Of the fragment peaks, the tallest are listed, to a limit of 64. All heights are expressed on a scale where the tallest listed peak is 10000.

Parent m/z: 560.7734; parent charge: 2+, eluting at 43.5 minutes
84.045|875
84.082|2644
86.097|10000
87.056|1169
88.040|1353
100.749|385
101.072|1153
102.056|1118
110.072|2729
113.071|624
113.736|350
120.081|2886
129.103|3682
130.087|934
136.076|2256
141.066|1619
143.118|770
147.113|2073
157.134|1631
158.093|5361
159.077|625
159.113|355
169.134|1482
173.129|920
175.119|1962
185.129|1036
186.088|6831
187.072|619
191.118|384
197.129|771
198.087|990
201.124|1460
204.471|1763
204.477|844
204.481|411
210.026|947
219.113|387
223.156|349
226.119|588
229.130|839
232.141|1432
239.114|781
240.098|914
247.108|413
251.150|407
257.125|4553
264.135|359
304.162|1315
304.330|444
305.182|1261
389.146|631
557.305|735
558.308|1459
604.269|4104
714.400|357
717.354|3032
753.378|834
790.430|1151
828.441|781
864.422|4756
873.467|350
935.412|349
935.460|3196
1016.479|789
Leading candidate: NAAFLGNEER (confident)
Elemental formula: C47H73N15O17
Monoisotopic mass: 1119.5309 Da
Residues the ladder does not order: N1-A2, G6-E8
Assigned peaks:
* 84.045 = immonium E-H2O
* 86.097 = immonium L/I
* 87.056 = a1
* 102.056 = immonium E
* 120.081 = immonium F
* 158.093 = a2
* 175.119 = y1
* 186.088 = b2
* 191.118 = AF-CO internal
* 219.113 = AF internal
* 229.130 = a3
* 239.114 = b3-H2O
* 240.098 = b3-NH3
* 257.125 = b3
* 304.162 = y2
* 604.269 = y5
* 717.354 = y6
* 864.422 = y7
* 935.460 = y8

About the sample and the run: Proteins were proteolysed with trypsin. The mass spectrometer was Q Exactive.